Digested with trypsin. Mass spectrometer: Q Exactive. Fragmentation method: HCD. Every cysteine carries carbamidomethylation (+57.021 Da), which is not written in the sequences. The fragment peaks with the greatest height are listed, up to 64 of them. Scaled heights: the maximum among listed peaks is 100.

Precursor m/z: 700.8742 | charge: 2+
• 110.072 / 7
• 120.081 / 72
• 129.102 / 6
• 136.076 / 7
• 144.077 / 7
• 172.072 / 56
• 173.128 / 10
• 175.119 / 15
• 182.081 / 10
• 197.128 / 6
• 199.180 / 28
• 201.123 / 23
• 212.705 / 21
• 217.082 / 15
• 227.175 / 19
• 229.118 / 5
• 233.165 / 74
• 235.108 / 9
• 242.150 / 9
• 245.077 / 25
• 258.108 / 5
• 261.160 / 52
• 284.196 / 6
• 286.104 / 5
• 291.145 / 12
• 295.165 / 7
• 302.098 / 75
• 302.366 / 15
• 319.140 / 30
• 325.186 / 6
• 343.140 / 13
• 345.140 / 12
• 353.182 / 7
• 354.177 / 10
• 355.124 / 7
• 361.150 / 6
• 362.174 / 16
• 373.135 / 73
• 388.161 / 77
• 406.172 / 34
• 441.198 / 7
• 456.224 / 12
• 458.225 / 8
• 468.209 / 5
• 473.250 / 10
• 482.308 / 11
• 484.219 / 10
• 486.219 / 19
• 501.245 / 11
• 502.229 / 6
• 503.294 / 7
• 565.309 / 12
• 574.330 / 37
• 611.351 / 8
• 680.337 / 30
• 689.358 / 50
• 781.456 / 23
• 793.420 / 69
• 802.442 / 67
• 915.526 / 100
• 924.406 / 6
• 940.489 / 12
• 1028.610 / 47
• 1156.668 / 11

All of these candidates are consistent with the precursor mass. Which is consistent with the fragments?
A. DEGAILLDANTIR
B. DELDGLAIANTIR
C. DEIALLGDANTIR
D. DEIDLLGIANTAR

A, namely DEGAILLDANTIR. Tally of matched b and y ions: 12 for A, 5 for B, 6 for C and 4 for D.

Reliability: 99%
Fragment ions: {"175.119": "y1", "217.082": "a2", "242.150": "int GAI", "245.077": "b2", "258.108": "int EGA", "302.098": "b3", "345.140": "a4", "355.124": "b4-H2O", "373.135": "b4", "458.225": "a5", "468.209": "b5-H2O", "486.219": "b5", "503.294": "y4", "574.330": "y5", "689.358": "y6", "802.442": "y7", "915.526": "y8", "1028.610": "y9", "1156.668": "y11"}